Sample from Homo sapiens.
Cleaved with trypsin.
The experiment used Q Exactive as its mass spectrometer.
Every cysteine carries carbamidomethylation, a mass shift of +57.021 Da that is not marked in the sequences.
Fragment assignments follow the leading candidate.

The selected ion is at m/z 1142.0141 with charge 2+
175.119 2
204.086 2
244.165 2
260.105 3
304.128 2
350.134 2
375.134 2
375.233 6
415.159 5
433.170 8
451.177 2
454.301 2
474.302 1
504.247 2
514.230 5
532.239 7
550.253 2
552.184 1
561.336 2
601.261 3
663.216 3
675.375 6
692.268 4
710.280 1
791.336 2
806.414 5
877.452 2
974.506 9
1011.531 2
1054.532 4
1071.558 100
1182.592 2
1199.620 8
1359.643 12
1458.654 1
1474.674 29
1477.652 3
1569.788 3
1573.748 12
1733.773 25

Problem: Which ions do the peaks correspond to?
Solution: 175.119 y1, 375.233 y3, 474.302 y4, 561.336 y5, 675.375 y6, 806.414 y7, 877.452 y8, 974.506 y9, 1071.558 y10, 1199.620 y11, 1359.643 y12, 1474.674 y13, 1573.748 y14, 1733.773 y15, 350.134 b3, 451.177 b4, 550.253 b5, 710.280 b6, 1054.532 y10-NH3, 1182.592 y11-NH3, 433.170 b4-H2O, 532.239 b5-H2O, 692.268 b6-H2O, 791.336 b7-H2O, 260.105 int. VC, 375.134 int. CVD

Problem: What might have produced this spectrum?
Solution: EGYTVCVDCQPPAMNSVSLR
Confidence: confident